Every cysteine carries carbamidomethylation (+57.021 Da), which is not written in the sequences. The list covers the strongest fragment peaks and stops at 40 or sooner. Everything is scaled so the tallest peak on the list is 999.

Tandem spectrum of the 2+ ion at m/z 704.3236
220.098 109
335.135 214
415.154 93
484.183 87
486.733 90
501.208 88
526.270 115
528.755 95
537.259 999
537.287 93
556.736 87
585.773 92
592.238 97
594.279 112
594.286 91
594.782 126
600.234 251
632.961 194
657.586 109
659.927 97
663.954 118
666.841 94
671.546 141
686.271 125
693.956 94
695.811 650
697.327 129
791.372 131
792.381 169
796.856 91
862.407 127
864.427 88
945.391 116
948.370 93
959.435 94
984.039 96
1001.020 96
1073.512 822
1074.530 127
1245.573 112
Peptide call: YGNPNASDEDVVK [90%]
Mods: none | Calculated mass: 1406.6314 Da | Precursor mass error: +0.9 ppm | Share of listed intensity explained: 55% | Bonds covered: 5 of 12 | Source protein: Vitamin B12 import ATP-binding protein BtuD (NEF87_001788, A0ABY6HPR3) | Protein positions: 488-500 | Observed mass: 1406.633 Da | Residues whose order the peaks leave open: Y1-G2, P4-N5, S7-E9, D10-K13
Fragment assignments: 791.372 is y7; 862.407 is y8; 1073.512 is y10; 537.259 is y10²⁺; 594.279 is y11²⁺; 335.135 is b3; 948.370 is b9; 959.435 is y9-NH3; 585.773 is y11-NH3²⁺; 600.234 is b6-NH3; 695.811 is precursor-NH3²⁺; 594.782 is y11²⁺ M+1

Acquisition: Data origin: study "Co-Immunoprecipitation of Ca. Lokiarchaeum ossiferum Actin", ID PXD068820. Derived from Candidatus Lokiarchaeum ossiferum. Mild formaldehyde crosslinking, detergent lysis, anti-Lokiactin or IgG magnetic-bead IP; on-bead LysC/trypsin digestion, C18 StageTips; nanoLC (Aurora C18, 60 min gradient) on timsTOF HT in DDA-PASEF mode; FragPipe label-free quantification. The sample: material: formaldehyde-crosslinked cell lysate; treatment: IgG beads (control); extract: immunoprecipitation, on-bead digest. Protein digestion was performed with trypsin. For these measurements the instrument was timsTOF HT.